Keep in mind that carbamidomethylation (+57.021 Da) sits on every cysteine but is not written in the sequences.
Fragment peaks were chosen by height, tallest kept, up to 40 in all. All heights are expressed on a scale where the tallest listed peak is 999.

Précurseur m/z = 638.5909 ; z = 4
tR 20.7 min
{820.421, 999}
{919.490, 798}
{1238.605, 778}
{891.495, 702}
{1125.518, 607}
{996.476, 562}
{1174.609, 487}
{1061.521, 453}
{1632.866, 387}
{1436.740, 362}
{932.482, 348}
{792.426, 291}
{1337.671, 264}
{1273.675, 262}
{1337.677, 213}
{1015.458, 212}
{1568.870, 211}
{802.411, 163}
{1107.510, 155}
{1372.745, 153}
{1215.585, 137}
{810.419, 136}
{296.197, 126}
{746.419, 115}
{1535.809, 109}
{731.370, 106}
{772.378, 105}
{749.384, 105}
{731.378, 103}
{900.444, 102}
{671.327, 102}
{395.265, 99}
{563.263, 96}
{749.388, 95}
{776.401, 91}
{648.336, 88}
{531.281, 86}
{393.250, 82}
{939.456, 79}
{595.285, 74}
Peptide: HRWPATAVPVVVIEGESKVM[Oxidation]SSR (confident, 99%)
Elemental formula: C112H183N33O33S; Mass error: -1.2 ppm; Share of listed intensity explained: 87%; Bond coverage: 13 of 22; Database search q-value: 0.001; Precursor neutral mass: 2550.334 Da; Stretches of unproven order: H1-A5, S17-K18, V19-R23
Peak annotations:
- b7+, 820.42
- b8+, 919.49
- y11+, 1238.61
- a8+, 891.50
- y10+, 1125.52
- y9+, 996.48
- y11-CH4SO+, 1174.61
- y10-CH4SO+, 1061.52
- y15+, 1632.87
- y13+, 1436.74
- y9-CH4SO+, 932.48
- a7+, 792.43
- y12+, 1337.67
- y12-CH4SO+, 1273.68
- y15-CH4SO+, 1568.87
- b7-H2O+, 802.41
- y10-H2O+, 1107.51
- y13-CH4SO+, 1372.75
- y7+, 810.42
- internal VPV, 296.20
- y7-CH4SO+, 746.42
- y14+, 1535.81
- b6-H2O+, 731.37
- b6+, 749.38
- internal VPVV, 395.27
- y10++, 563.26
- b5+, 648.34
- y8+, 939.46
- y5+, 595.29

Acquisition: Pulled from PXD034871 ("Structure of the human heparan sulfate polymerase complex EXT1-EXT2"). Organism: Homo sapiens. Sample conditions: strain: FreeStyle 293-F; material: purified recombinant protein complex (EXT1-EXT2); genotype: co-expression of N-terminally truncated EXT1 and EXT2 (His-tagged, secreted); extract: in-gel trypsin digest. Proteins were cut into peptides with trypsin. Tandem mass spectra were obtained on Q Exactive.